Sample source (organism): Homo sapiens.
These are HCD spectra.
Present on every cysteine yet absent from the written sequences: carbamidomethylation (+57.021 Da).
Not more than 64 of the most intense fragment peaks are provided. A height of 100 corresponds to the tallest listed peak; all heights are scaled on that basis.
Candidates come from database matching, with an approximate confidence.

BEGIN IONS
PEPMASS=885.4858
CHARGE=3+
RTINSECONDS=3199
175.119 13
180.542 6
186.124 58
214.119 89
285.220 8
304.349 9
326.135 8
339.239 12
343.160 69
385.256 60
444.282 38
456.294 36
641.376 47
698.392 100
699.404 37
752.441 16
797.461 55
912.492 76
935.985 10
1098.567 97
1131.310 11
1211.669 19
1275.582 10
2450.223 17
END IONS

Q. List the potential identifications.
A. NVEPLKAPGHVSLTLWDVGGQAPLR (confidence 99%)

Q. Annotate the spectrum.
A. {"y1": 175.119, "a2": 186.124, "b2": 214.119, "b3-NH3": 326.135, "internal-PLK": 339.239, "b3": 343.160, "y3": 385.256, "y4": 456.294, "y6": 641.376, "y7": 698.392, "b7": 752.441, "y8": 797.461, "y9": 912.492, "y10": 1098.567, "y11": 1211.669}